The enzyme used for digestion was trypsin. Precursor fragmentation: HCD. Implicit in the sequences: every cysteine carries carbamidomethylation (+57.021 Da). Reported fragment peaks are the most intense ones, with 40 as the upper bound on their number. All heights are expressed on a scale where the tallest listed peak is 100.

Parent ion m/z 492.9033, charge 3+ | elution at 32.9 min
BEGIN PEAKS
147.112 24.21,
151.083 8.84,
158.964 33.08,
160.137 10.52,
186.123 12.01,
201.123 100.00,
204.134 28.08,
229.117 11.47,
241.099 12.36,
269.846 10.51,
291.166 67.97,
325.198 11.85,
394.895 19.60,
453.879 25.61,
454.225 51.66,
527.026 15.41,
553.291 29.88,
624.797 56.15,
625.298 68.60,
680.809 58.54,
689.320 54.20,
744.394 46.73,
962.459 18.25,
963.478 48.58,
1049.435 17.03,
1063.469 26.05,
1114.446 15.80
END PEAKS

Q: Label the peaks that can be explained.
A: 201.123 a2 | 625.298 y11^2+ iso1 | 291.166 y3 | 680.809 y12-17^2+ | 624.797 y11^2+ | 689.320 y12^2+ | 454.225 y4 | 553.291 y5 | 204.134 y2 | 1063.469 y9 | 147.112 y1 | 186.123 y2-18 | 229.117 b2

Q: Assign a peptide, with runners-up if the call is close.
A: VEGKEDHEVYSGK, confident